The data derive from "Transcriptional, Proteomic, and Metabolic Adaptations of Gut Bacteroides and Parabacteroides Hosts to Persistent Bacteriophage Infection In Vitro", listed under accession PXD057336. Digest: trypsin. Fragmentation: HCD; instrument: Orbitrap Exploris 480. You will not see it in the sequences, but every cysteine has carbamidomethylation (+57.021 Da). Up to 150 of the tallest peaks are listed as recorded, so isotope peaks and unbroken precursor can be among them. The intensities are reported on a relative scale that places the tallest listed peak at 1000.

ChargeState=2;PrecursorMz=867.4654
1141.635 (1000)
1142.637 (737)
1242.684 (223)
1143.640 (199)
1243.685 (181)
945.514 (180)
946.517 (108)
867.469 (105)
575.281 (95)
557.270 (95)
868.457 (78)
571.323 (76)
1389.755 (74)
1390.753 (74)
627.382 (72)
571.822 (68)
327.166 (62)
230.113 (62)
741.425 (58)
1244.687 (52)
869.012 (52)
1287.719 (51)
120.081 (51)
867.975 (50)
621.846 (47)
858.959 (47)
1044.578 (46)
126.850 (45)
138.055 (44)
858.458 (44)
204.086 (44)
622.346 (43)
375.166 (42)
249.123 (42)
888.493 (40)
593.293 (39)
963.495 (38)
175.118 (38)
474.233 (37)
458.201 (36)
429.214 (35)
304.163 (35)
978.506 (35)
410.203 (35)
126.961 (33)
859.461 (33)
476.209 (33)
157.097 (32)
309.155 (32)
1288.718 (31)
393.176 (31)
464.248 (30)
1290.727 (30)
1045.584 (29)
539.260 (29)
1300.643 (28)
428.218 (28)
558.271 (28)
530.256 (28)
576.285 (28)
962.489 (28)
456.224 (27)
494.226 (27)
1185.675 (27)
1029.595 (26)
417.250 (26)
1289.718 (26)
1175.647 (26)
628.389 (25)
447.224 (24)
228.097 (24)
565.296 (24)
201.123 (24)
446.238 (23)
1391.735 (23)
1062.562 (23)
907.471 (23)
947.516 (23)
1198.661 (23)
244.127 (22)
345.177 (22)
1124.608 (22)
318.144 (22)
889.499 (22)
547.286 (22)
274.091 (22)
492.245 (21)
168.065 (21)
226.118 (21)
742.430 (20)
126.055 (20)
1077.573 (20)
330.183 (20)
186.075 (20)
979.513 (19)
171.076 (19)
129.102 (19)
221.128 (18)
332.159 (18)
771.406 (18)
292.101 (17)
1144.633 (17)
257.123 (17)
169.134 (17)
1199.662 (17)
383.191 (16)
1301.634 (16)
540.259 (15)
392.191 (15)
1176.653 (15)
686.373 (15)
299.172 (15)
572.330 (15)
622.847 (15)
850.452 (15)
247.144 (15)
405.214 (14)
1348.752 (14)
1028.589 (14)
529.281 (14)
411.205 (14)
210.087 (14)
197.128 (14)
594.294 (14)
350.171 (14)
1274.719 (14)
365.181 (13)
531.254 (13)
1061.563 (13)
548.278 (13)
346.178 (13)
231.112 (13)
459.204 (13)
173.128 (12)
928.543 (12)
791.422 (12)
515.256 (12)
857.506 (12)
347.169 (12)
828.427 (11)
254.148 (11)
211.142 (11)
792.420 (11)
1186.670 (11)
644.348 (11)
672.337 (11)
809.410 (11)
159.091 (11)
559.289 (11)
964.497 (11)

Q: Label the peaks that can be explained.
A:
175.118,y1 +R
304.163,y2 +E
417.250,y3 +L
627.382,y5 +PI
741.425,y6 +N
888.493,y7 +F
945.514,y8 +G
1044.578,y9 +V
1141.635,y10 +P
571.323,y10++
1242.684,y11 +T
621.846,y11++
1389.755,y12 +F
157.097,b2 +VG
244.127,b3 +S
345.177,b4 +T
492.245,b5 +F
593.293,b6 +T
1124.608,y10-NH3
686.373,y12-H2O++
809.410,y15-NH3++
226.118,b3-H2O
327.166,b4-H2O
474.233,b5-H2O
575.281,b6-H2O
672.337,b7-H2O
771.406,b8-H2O
828.427,b9-H2O
1300.643,b13-NH3
129.102,a2
464.248,a5
565.296,a6
858.458,precursor-H2O++
867.469,precursor++
169.134,int. PV-CO
197.128,int. PV
211.142,int. PI
221.128,int. TF-CO
231.112,int. TF-H2O
249.123,int. TF
254.148,int. PVG
332.159,int. TFT-H2O
346.178,int. FTP
350.171,int. TFT
393.176,int. GSTF
447.224,int. TFTP
120.081,immonium F
571.822,y10++ M+1
576.285,b6-H2O M+1
594.294,b6 M+1
622.346,y11++ M+1
622.847,y11++ M+2
628.389,y5 M+1
742.430,y6 M+1
858.959,precursor-H2O++ M+1
859.461,precursor-H2O++ M+2
867.975,precursor++ M+1
889.499,y7 M+1
946.517,y8 M+1
947.516,y8 M+2
1045.584,y9 M+1
1142.637,y10 M+1
1143.640,y10 M+2
1243.685,y11 M+1
1244.687,y11 M+2
1390.753,y12 M+1

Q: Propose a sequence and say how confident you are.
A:
  VGSTFTPVGFNPILER: 0.99
Further peaks fit a co-eluting peptide: EAGWPLVAGSSTLDVTK (2+, m/z 865.95): y8 850.452, y9 907.471, y10 978.506, y11 1077.573, y13 1287.719